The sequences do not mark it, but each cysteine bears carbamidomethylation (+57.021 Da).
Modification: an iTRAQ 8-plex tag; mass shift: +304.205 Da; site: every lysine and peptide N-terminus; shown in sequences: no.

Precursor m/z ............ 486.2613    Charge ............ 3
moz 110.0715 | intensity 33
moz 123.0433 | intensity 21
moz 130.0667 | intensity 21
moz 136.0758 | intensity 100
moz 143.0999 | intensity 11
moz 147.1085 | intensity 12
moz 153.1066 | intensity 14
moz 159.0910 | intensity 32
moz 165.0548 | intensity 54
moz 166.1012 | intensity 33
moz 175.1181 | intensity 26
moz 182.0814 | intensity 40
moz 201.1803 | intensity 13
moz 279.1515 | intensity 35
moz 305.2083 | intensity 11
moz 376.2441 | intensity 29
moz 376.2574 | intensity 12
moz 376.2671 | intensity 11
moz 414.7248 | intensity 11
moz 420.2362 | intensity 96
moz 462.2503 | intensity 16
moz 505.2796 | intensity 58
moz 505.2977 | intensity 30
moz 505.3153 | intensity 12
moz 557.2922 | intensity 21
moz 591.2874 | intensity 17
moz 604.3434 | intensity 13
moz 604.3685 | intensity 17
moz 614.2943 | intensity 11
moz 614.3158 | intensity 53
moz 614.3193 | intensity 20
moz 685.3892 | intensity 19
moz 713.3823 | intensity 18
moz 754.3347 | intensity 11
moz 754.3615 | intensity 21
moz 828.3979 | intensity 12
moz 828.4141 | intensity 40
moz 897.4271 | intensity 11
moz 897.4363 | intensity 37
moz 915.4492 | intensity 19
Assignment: AEVVYEWTR - very high, 99%
Formula: C60[13C]7H101N16[15N]O19
Error: -3.0 ppm
Cleavages seen: 7 of 8
Peak identities: 175.1181: y1; 462.2503: y3; 591.2874: y4; 754.3615: y5; 376.2441: b1; 505.2977: b2; 604.3685: b3; 136.0758: immonium Y; 159.0910: immonium W

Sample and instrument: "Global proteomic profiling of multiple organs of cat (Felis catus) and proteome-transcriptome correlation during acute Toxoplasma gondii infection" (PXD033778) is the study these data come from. Organism(s): Felis catus. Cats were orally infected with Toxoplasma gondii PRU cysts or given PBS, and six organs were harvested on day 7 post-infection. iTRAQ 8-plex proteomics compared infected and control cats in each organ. Sample conditions: time: 7 days post-infection. Digested with trypsin. The instrument used was TripleTOF 5600.